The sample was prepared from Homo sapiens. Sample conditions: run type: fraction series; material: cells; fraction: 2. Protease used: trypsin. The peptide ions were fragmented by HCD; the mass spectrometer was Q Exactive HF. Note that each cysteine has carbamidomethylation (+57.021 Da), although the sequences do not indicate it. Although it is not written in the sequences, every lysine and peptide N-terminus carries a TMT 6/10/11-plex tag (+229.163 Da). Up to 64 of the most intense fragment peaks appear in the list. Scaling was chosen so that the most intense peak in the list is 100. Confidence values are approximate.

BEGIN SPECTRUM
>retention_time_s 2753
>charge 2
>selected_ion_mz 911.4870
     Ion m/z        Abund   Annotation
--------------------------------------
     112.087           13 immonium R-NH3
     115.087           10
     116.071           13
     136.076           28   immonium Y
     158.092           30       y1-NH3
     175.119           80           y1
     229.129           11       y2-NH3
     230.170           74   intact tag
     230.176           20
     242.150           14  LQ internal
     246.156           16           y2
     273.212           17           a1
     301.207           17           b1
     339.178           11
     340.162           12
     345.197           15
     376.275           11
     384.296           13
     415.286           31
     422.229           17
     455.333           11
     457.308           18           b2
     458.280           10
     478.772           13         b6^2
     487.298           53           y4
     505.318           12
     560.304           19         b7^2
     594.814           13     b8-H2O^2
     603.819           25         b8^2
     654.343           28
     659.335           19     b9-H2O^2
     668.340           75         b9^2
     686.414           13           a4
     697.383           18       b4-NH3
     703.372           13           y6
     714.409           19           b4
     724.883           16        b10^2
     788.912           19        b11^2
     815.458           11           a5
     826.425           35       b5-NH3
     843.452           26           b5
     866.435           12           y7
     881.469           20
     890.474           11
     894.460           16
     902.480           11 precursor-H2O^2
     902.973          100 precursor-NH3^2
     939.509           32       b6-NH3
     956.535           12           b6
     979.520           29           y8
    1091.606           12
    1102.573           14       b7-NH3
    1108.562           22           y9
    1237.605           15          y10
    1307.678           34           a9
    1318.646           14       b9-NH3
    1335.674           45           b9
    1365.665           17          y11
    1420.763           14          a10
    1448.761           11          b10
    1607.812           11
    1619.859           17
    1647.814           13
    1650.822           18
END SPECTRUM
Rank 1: ARQEELYSELQAR
Conf.: 0.99
Mods: only the fixed ones
Theoretical neutral mass: 1820.9584 Da
Precursor error: +0.6 ppm
Share of listed intensity explained: 76%
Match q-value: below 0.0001
Observed mass: 1820.959 Da